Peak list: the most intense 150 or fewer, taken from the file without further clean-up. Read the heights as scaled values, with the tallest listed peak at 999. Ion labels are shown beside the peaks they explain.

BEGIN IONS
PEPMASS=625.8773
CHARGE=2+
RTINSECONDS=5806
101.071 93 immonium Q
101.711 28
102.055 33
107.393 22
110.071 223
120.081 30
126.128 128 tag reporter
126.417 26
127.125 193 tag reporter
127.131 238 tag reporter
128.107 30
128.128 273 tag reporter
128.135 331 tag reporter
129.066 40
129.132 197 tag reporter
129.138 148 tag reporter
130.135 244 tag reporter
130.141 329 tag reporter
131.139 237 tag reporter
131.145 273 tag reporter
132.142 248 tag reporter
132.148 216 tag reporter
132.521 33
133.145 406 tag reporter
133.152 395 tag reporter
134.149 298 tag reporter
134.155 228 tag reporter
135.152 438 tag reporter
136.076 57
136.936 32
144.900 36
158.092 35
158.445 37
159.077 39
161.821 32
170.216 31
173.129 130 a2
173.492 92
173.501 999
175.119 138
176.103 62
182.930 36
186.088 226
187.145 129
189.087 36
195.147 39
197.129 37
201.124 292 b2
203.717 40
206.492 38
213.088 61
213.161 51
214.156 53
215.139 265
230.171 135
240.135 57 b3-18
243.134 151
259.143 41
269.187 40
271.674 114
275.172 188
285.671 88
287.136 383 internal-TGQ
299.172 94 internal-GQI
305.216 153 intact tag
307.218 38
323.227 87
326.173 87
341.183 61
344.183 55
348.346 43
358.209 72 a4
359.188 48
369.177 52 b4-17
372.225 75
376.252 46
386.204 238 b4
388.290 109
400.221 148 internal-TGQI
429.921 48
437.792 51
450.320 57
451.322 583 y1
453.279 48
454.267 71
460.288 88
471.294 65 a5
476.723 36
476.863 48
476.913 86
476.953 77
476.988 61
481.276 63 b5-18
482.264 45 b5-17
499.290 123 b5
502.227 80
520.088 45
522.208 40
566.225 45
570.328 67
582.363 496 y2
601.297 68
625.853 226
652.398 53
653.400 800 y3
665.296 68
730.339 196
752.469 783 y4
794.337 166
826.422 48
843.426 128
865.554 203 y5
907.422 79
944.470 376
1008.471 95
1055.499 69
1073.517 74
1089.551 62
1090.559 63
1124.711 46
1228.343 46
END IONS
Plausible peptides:
1. VTGQIVAMK[TMTpro] (confidence 99%)
Modifications: a TMTpro tag on K9
Calculated monoisotopic mass: 1249.7389 Da
Error: +0.9 ppm
Intensity explained: 57%
Cleavages seen: 6 of 8
Protein match: Cyclin-dependent kinase 1 (Cdk1, P11440)
Protein positions: 25-33
Protein's organism: Mus musculus

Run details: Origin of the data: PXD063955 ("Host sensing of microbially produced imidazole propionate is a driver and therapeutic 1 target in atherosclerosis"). The sample is from Mus musculus. Proteins were proteolysed with trypsin. Instrument and fragmentation method: Orbitrap Fusion, HCD.